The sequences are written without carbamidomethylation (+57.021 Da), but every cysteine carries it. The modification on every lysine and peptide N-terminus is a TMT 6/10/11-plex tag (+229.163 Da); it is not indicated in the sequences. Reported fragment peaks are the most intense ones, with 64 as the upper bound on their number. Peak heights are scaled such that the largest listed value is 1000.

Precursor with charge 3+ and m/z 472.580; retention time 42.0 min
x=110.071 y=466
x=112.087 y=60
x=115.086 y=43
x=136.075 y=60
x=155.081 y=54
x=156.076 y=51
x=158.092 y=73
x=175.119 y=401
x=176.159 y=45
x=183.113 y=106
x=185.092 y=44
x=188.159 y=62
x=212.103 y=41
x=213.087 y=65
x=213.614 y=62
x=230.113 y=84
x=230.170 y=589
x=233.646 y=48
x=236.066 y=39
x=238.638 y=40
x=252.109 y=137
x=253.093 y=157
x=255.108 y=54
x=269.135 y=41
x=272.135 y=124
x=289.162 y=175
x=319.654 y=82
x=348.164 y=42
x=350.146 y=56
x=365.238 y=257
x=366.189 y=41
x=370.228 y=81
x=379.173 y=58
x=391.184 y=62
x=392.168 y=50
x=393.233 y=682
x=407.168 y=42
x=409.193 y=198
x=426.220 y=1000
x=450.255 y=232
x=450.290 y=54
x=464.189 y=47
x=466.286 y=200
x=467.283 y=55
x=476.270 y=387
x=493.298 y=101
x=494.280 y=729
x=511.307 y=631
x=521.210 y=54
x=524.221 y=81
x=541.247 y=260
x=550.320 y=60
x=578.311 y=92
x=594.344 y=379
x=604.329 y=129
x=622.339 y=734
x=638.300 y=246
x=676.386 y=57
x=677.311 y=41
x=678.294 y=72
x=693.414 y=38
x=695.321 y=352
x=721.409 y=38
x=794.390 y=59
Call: YTQVGPDHNR, near certain, 99%
Formula: C58[13C]4H95N18[15N]O19 | Matched intensity: 80% | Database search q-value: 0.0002 | Protein: ATP-dependent RNA helicase A (DHX9, Q08211) | Location: 200-209 | Taxon: Homo sapiens | Order not fixed by the main ion series: none
Ions assigned:
  110.071 Imm-H
  112.087 Imm-R-NH3
  136.075 Imm-Y
  155.081 int. GP
  158.092 y1-NH3
  175.119 y1
  185.092 int. PD-CO
  212.103 int. TQ-H2O
  213.087 int. PD
  213.614 y3++
  230.113 int. TQ
  230.170 intact tag
  252.109 int. HN
  253.093 int. DH
  272.135 y2-NH3
  289.162 y2
  319.654 y5++
  348.164 y6++
  350.146 int. PDH
  365.238 a1
  393.233 b1
  407.168 int. GPDH
  409.193 y3-NH3
  426.220 y3
  464.189 int. PDHN
  466.286 a2
  476.270 b2-H2O
  494.280 b2
  524.221 y4-NH3
  541.247 y4
  594.344 a3
  604.329 b3-H2O
  622.339 b3
  638.300 y5
  677.311 y6-H2O
  678.294 y6-NH3
  693.414 a4
  695.321 y6
  721.409 b4
  794.390 y7

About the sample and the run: The biological material was derived from Homo sapiens. Conditions of this sample: strain: KKU-213; material: biliary tract cancer cells; extract: whole proteome. The peptides result from digestion with trypsin. Instrument | Q Exactive.